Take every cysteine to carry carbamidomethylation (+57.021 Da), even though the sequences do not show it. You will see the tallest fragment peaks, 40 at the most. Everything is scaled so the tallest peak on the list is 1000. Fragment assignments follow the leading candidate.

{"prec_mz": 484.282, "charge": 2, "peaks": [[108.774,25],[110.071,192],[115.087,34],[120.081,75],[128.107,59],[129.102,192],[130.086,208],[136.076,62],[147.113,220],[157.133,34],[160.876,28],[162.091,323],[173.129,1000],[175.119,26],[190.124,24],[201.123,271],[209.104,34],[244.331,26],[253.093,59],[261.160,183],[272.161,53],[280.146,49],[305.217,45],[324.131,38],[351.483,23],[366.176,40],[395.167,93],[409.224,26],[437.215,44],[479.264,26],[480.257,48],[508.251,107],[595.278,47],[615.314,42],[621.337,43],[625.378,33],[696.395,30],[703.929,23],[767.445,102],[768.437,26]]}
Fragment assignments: y1 +K = 147.113, y5 = 625.378, y6 +A = 696.395, y7 +A = 767.445, b2 +SL = 201.123, b3 +A = 272.161, b5 +AH = 480.257, b6 +D = 595.278, y1-H2O = 129.102, y1-NH3 = 130.086, a2 = 173.129, int. AH = 209.104, int. HD = 253.093, int. AHD = 324.131, int. HDL = 366.176, int. AAHD = 395.167, int. AHDL = 437.215, int. HDLI = 479.264, imm(H) = 110.071
Proposed peptide: SLAAHDLIK
Confidence in the match: 0.99
Mods: none
Molecular formula: C43H74N12O13
Monoisotopic mass: 966.5498 Da
Explained intensity: 68%
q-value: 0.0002
From protein: Predicted RNA-binding protein containing KH domain (H16_A2449, Q0K8Y3)
Protein positions: 43-51
Observed mass: 966.549 Da
Order not fixed by the main ion series: S1-L2

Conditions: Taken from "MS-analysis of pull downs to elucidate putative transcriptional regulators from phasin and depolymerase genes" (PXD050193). Sample: Cupriavidus necator H16. Biotinylated promoter DNA on streptavidin magnetic beads pulled down proteins from French-press lysates. Eluates were separated by SDS-PAGE, then in-gel reduced, alkylated and trypsin-digested, and desalted on C18 StageTips. Analysis used a 50 cm C18 nanoLC column on a Q Exactive HF, DDA top10 HCD. Conditions of this sample: strain: Re2058/pCB113 (derived from H16); material: promoter pull-down eluate from crude protein extract; medium: mineral salts medium with canola oil and urea; treatment: promoter DNA pull-down. Peptides were generated by digestion with trypsin. Acquisition instrument: Q Exactive HF. Where isotope peaks gave a fragment's charge, it was converted to its singly charged m/z.